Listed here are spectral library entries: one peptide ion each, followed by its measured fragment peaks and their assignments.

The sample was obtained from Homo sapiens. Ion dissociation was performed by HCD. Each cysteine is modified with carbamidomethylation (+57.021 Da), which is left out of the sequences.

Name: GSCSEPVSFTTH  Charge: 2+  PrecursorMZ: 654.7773
(1004.468, 184) [y9] (958.444, 129)
(917.428, 46) [y8] (876.366, 43)
(788.391, 999) [y7] (762.331, 140)
(692.327, 91) (691.333, 101) [y6]
(690.320, 130) (689.821, 116)
(639.802, 142) (639.298, 112)
(633.314, 45) (623.296, 41)
(615.307, 84) (597.297, 86)
(592.271, 318) [y5] (574.257, 41) [y5-H2O]
(567.764, 42) (532.274, 77) [internal PVSFT]
(521.161, 48) [b5] (505.237, 107) [y4]
(503.150, 76) [b5-H2O] (480.237, 51)
(470.753, 310) (461.246, 44)
(412.146, 90) (402.235, 180)
(395.676, 45) (377.110, 113) [internal CSE]
(373.242, 130) (359.100, 91) [internal CSE-H2O]
(358.171, 167) [y3] (305.088, 88) [b3]
(301.111, 80) (287.080, 251) [b3-H2O]
(283.103, 100) (279.195, 65)
(257.123, 147) [y2] (256.091, 44)
(248.069, 99) (245.112, 48)
(244.165, 41) (230.059, 51)
(227.174, 47) (217.081, 47)
(215.137, 85) (213.086, 46)
(199.180, 101) (197.127, 76)
(196.071, 48) (189.123, 111)
(187.144, 150) (185.128, 211)
(169.132, 101) (157.133, 200)
(157.060, 45) (156.076, 218) [y1]
(147.113, 216) (136.075, 83)
(133.043, 358) [C(cam) immonium] (130.086, 106)
(129.102, 173) (110.071, 106) [H immonium]
Chance of being right: 0.99